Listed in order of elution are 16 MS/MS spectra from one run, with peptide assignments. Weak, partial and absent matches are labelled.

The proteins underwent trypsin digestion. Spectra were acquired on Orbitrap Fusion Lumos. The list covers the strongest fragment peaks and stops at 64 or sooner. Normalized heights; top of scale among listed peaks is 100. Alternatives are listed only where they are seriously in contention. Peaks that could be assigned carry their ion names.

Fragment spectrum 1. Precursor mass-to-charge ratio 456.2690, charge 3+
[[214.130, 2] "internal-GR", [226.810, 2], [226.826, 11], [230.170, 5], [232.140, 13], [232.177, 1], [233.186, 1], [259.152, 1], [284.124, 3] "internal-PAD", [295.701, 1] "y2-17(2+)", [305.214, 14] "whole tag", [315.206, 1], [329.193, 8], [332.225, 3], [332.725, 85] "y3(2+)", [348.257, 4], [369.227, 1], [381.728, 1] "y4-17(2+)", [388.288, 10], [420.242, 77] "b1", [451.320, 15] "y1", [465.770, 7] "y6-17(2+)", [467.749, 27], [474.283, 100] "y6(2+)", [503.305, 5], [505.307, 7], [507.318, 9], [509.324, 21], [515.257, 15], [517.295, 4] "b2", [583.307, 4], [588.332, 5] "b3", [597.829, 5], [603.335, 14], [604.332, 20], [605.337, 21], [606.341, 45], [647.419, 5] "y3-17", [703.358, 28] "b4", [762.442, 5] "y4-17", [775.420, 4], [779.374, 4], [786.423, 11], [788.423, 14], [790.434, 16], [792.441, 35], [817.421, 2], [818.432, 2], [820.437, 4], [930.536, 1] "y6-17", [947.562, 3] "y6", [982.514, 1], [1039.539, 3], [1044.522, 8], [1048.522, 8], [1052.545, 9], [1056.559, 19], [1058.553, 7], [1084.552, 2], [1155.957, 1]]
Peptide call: (tmtpro)-DPADGRK(tmtpro)
Assignment confidence: 0.65
Next best: none of these (0.35)

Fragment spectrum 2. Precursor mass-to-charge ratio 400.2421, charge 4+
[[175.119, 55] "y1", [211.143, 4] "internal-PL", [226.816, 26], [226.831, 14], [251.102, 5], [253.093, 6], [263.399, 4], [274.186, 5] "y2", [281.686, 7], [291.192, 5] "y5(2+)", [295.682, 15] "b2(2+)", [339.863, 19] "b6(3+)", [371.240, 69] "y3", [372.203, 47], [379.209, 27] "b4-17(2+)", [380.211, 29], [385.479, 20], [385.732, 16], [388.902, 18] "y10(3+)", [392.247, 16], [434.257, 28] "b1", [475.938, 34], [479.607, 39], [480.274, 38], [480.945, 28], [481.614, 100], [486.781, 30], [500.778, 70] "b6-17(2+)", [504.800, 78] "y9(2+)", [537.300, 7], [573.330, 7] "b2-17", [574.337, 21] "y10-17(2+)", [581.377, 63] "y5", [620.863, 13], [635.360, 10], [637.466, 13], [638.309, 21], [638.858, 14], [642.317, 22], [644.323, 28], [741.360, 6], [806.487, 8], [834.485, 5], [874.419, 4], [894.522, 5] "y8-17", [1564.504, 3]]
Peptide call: (tmtpro)-ERPSSRPLPVR
Assignment confidence: 0.90
PTMs: a TMTpro tag on the N-terminus | Formula: C63[13C]7H121N21[15N]2O19

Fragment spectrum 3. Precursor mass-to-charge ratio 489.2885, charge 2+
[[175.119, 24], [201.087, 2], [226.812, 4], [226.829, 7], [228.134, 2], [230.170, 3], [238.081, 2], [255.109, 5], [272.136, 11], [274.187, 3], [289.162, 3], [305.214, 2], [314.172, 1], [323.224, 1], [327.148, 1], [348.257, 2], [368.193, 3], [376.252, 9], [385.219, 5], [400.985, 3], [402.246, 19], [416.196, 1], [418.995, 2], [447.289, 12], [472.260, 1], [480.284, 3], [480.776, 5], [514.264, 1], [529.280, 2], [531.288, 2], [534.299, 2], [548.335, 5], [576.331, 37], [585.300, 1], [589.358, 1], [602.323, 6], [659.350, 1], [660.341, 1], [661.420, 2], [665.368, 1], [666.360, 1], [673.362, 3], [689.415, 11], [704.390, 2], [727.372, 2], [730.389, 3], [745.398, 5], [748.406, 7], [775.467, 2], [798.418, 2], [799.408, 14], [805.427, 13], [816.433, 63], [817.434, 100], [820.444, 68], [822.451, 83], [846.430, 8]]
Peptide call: no reliable match

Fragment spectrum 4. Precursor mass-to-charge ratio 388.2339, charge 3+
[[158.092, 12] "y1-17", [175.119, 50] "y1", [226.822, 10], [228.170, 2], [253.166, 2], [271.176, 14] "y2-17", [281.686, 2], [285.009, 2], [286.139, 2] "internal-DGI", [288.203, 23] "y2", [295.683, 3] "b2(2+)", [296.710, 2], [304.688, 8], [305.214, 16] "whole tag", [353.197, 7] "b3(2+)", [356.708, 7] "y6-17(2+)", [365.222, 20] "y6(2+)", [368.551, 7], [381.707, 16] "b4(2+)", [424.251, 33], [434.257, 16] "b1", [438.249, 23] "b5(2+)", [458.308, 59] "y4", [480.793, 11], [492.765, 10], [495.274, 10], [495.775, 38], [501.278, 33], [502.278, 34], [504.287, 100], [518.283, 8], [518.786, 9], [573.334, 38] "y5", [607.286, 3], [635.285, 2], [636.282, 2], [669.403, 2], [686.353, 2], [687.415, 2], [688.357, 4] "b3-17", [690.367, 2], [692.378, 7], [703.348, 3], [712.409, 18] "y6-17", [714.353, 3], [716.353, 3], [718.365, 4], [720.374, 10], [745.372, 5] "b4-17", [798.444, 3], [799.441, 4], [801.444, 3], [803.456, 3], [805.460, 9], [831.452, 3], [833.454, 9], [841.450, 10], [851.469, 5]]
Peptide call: (tmtpro)-ERDGILR
Assignment confidence: 0.90
PTMs: a TMTpro tag on the N-terminus | Formula: C43[13C]7H88N14[15N]2O15

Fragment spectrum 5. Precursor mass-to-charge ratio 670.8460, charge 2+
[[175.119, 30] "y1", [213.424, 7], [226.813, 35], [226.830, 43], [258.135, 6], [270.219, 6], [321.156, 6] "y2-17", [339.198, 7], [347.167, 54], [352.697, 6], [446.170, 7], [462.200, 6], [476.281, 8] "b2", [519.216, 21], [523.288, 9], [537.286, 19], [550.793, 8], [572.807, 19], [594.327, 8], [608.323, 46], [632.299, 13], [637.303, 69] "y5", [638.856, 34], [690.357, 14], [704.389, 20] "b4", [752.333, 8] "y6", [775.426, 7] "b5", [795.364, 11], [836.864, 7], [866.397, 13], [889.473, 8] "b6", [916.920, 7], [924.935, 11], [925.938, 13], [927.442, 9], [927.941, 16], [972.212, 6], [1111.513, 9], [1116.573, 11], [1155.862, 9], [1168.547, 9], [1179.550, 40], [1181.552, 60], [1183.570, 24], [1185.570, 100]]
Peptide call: (tmtpro)-GNLDANNYR
Assignment confidence: 0.90
PTMs: a TMTpro tag on the N-terminus | Formula: C50[13C]7H90N16[15N]2O19

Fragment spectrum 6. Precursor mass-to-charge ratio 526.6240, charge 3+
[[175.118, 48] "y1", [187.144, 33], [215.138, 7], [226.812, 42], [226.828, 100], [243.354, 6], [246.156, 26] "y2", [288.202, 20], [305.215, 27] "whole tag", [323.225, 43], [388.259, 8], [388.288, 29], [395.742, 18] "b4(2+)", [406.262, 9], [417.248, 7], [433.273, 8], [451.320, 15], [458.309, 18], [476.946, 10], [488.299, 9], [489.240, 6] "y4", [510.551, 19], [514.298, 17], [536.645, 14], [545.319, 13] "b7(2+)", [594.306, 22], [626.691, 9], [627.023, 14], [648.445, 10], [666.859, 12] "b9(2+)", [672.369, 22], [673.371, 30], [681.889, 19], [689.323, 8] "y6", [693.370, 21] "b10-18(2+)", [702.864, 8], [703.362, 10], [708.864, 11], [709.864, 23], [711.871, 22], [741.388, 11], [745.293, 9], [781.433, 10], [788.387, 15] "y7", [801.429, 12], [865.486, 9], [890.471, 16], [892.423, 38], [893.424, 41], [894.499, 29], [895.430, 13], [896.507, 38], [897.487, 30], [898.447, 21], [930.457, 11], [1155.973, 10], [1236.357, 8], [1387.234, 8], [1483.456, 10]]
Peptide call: (tmtpro)-LRTDVAENEAR
Assignment confidence: 0.50
Next best: none of these (0.50)

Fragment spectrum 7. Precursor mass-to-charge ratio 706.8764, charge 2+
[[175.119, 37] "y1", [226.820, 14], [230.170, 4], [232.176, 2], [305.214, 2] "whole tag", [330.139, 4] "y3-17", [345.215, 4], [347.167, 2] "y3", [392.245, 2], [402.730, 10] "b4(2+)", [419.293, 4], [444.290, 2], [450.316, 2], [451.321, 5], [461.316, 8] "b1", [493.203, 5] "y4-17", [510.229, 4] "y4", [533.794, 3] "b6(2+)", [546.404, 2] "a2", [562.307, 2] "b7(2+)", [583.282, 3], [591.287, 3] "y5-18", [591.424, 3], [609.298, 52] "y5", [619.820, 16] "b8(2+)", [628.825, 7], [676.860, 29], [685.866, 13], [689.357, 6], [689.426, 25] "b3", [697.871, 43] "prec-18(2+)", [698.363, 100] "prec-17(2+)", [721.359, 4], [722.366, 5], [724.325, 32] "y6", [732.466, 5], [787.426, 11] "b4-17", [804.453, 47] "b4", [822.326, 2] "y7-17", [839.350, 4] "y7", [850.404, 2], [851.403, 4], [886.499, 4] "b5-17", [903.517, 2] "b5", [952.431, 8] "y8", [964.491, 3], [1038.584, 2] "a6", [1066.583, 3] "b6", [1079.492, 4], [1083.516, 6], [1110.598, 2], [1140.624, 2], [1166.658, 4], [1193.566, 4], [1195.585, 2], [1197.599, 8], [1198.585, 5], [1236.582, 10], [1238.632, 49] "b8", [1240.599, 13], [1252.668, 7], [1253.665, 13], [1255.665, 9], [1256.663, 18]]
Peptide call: (tmtpro)-RLDDVYGDR
Assignment confidence: 0.99
PTMs: a TMTpro tag on the N-terminus | Formula: C54[13C]7H98N16[15N]2O20

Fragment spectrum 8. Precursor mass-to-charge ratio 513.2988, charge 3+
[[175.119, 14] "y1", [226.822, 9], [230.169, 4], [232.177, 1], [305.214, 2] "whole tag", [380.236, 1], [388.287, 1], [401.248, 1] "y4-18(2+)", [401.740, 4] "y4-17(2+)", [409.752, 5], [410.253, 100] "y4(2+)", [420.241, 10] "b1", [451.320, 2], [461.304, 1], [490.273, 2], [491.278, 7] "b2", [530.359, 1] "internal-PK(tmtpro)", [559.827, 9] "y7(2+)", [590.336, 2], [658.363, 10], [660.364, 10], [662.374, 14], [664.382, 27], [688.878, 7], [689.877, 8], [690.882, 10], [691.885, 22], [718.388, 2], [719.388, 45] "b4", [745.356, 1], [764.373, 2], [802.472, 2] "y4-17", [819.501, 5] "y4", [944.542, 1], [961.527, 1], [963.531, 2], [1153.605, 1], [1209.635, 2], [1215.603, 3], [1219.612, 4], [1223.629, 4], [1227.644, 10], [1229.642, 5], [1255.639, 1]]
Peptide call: (tmtpro)-DALDPK(tmtpro)DR
Assignment confidence: 0.65
Next best: none of these (0.35)

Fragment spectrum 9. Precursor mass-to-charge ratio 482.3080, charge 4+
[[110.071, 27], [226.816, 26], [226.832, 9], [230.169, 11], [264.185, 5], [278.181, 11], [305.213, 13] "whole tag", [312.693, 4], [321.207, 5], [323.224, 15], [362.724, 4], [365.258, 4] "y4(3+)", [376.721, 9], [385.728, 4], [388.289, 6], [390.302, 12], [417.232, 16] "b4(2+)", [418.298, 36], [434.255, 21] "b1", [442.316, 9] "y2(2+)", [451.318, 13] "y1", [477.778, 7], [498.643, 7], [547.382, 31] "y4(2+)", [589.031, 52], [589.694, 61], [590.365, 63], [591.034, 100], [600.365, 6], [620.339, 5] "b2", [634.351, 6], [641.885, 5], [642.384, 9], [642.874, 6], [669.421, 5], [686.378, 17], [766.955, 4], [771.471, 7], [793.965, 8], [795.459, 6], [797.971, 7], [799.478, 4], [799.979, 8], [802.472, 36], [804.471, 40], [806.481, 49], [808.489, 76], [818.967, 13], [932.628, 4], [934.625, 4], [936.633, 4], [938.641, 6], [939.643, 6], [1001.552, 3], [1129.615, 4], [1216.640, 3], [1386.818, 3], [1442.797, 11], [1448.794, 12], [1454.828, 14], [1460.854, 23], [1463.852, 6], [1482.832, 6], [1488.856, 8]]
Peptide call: (tmtpro)-EWGRPIK(tmtpro)K(tmtpro)
Assignment confidence: 0.80
Next best: none of these (0.20)

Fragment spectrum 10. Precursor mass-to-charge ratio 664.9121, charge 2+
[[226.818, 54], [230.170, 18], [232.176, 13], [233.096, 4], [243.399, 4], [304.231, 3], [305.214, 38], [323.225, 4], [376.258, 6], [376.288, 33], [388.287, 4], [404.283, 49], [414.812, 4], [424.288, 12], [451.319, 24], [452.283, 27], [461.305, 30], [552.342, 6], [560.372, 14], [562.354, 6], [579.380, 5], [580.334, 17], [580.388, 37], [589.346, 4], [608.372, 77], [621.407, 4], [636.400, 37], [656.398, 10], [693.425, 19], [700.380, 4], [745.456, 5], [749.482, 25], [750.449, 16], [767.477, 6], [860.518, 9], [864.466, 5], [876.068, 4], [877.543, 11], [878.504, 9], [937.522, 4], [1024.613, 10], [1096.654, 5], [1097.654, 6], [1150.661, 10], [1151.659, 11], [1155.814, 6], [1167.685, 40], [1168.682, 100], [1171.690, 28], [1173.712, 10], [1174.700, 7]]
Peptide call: unknown

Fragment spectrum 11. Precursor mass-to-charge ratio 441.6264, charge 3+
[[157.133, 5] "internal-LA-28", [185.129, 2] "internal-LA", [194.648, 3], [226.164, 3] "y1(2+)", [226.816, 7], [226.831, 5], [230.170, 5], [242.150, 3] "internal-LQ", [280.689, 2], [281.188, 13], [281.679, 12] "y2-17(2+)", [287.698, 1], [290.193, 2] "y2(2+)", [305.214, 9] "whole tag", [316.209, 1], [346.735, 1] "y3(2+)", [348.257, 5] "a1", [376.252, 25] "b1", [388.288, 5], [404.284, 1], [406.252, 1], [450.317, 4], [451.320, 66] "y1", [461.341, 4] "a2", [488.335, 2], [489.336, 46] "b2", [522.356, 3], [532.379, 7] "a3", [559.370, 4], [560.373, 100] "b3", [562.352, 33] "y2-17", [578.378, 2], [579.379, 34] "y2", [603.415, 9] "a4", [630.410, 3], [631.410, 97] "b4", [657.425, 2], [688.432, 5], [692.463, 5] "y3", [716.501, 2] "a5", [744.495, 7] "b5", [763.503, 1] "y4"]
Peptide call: (tmtpro)-ALAALQK(tmtpro)
Assignment confidence: 0.90
PTMs: a TMTpro tag on the N-terminus and a TMTpro tag on K7 | Formula: C48[13C]14H109N11[15N]4O15

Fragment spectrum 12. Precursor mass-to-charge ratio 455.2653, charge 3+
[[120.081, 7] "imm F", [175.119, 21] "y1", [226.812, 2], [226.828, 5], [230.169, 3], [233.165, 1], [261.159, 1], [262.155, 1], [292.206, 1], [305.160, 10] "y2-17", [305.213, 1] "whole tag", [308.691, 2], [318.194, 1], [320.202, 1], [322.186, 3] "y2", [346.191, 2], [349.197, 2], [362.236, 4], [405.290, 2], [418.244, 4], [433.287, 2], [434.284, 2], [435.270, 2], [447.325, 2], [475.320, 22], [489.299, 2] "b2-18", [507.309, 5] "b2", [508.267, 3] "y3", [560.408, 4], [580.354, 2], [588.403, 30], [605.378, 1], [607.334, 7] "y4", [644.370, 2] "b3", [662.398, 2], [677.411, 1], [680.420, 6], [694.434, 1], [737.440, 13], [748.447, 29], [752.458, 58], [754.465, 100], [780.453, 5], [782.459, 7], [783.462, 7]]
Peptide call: (tmtpro)-TTHLVWFR
Assignment confidence: 0.90
PTMs: a TMTpro tag on the N-terminus | Formula: C59[13C]7H99N15[15N]2O14

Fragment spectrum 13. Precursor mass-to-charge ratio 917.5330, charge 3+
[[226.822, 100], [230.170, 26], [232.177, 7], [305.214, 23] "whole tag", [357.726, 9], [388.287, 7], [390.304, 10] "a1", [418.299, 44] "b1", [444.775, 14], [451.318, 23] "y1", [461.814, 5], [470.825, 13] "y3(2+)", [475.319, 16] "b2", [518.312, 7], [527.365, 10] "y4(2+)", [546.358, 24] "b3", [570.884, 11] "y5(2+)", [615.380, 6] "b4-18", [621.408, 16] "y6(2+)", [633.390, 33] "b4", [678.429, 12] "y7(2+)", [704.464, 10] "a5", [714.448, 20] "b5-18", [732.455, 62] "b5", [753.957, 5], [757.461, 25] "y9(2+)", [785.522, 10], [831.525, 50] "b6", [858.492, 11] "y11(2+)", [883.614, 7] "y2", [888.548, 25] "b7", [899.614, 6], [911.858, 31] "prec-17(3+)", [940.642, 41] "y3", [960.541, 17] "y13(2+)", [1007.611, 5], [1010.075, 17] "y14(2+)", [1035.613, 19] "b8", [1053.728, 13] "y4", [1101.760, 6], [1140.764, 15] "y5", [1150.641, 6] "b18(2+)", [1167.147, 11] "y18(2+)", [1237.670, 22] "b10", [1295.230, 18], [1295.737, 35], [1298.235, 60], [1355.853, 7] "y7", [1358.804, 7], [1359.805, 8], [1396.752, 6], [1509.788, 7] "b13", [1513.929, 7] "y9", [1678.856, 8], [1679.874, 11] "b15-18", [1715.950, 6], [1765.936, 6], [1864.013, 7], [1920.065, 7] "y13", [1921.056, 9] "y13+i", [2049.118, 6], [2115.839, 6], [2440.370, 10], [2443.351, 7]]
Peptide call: (tmtpro)-LGASVVGFSDSANTSLGK(tmtpro)K(tmtpro)
Assignment confidence: 0.99
PTMs: a TMTpro tag on the N-terminus, a TMTpro tag on K18 and a TMTpro tag on K19 | Formula: C103[13C]21H207N25[15N]6O37

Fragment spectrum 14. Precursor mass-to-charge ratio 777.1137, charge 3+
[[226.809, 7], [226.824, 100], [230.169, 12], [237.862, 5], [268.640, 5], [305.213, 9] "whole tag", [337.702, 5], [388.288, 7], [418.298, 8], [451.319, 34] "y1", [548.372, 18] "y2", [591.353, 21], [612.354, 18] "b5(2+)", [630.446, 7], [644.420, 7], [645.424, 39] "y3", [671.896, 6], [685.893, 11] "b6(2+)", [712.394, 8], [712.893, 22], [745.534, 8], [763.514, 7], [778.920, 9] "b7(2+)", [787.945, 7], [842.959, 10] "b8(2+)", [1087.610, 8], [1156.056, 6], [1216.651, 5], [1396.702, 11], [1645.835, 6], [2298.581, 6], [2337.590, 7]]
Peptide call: (tmtpro)-DGK(tmtpro)QWFWQPPK(tmtpro)
Assignment confidence: 0.95
PTMs: a TMTpro tag on the N-terminus, a TMTpro tag on K3 and a TMTpro tag on K11 | Formula: C93[13C]21H168N20[15N]6O25

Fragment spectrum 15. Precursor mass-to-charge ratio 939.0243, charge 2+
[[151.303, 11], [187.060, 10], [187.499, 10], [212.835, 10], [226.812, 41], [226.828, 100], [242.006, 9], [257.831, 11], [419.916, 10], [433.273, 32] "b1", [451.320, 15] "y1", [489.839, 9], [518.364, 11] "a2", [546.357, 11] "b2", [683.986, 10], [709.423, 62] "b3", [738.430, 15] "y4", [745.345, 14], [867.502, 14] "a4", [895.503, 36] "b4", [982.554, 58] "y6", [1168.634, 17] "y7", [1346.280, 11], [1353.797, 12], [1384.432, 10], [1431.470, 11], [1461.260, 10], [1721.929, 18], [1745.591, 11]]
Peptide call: (tmtpro)-QLYWPFTGEK(tmtpro)
Assignment confidence: 0.45
Next best: (tmtpro)-QIYWPFTGEK(tmtpro) (0.45)
Leucine and isoleucine cannot be told apart here.

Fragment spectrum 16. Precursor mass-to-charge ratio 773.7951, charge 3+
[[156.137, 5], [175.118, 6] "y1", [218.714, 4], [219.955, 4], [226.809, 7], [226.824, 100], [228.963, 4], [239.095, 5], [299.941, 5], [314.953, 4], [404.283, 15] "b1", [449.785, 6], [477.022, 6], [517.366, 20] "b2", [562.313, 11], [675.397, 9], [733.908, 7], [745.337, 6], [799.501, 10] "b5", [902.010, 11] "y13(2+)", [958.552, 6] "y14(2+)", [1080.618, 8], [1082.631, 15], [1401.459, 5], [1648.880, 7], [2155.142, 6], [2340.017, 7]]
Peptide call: (tmtpro)-VLPGQVMVELIK(tmtpro)NDR
Assignment confidence: 0.90
PTMs: a TMTpro tag on the N-terminus and a TMTpro tag on K12 | Formula: C91[13C]14H181N23[15N]4O28S